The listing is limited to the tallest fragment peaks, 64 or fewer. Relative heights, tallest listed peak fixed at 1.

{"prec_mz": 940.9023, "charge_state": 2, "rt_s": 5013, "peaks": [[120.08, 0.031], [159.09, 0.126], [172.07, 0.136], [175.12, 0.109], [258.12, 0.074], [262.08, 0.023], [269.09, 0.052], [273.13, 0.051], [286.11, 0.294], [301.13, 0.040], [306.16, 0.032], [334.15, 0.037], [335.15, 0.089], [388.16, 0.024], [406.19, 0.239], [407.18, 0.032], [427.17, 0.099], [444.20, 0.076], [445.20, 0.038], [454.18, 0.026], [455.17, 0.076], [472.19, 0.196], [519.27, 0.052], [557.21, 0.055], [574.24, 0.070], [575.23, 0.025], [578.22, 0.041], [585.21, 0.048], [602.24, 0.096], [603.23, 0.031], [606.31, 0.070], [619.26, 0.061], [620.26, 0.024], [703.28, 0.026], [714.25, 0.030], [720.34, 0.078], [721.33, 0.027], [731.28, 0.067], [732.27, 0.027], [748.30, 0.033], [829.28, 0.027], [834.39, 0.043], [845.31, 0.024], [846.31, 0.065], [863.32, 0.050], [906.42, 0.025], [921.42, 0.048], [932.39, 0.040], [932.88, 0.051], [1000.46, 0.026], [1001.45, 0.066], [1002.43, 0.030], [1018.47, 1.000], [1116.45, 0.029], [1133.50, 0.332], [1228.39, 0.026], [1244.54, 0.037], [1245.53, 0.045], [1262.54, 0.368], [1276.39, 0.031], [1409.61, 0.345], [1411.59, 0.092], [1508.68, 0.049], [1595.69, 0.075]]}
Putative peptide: NGNWFEDPSNNSIAC[Carbamidomethyl]R [0.99]
Molecular formula: C78H113N25O28S
Calculated monoisotopic mass: 1879.7908 Da
Bond coverage: 14 of 15
Measured neutral mass: 1879.790 Da
Ion assignments: 120.08 -> immonium F, 159.09 -> immonium W, 172.07 -> b2+, 175.12 -> y1+, 258.12 -> a3+, 269.09 -> b3-NH3+, 273.13 -> NW-CO internal, 286.11 -> b3+, 301.13 -> NW internal, 306.16 -> WF-CO internal, 334.15 -> WF internal, 335.15 -> y2+, 406.19 -> y3+, 444.20 -> a4+, 455.17 -> b4-NH3+, 472.19 -> b4+, 519.27 -> y4+, 578.22 -> WFED internal, 602.24 -> b5-NH3+, 606.31 -> y5+, 619.26 -> b5+, 720.34 -> y6+, 731.28 -> b6-NH3+, 748.30 -> b6+, 834.39 -> y7+, 845.31 -> b7-H2O+, 846.31 -> b7-NH3+, 863.32 -> b7+, 921.42 -> y8+, 932.39 -> p-NH3++, 932.88 -> p-NH3++ iso1, 1000.46 -> y9-H2O+, 1001.45 -> y9-NH3+, 1018.47 -> y9+, 1133.50 -> y10+, 1244.54 -> y11-H2O+, 1245.53 -> y11-NH3+, 1262.54 -> y11+, 1409.61 -> y12+, 1595.69 -> y13+

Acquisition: Protease: trypsin. The spectra come from Orbitrap Exploris 480, and fragmentation was by HCD.